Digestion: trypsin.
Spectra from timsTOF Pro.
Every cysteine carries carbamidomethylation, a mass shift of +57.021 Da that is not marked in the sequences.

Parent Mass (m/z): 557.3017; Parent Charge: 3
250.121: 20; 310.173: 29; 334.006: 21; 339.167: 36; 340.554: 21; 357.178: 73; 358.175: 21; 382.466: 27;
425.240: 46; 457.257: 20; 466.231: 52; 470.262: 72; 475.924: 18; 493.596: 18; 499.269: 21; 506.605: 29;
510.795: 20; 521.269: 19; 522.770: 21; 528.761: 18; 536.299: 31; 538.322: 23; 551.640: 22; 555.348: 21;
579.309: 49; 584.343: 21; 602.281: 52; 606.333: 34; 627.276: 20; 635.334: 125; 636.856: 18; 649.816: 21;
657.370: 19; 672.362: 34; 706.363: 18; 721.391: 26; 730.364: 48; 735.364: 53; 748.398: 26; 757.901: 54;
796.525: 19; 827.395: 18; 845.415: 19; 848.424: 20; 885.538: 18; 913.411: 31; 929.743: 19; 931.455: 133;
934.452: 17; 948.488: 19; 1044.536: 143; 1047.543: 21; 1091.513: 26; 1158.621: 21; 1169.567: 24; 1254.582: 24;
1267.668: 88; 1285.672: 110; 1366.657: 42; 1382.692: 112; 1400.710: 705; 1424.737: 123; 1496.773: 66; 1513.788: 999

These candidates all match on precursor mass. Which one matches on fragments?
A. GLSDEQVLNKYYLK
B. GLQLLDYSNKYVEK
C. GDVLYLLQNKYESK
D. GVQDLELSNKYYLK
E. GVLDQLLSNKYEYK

GVLDQLLSNKYEYK (E). b and y ion matches: 0 for A, 0 for B, 1 for C, 2 for D and 11 for E.

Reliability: 99%
Fragment ions:
310.173,y2
357.178,y5-NH3++
466.231,y7++
470.262,internal-LDQL
522.770,y8++
579.309,y9++
602.281,y4
730.364,y5
748.398,y12-H2O++
827.395,y6-NH3
931.455,y7
1044.536,y8
1267.668,y10-H2O
1285.672,y10
1382.692,y11-H2O
1400.710,y11
1496.773,y12-NH3
1513.788,y12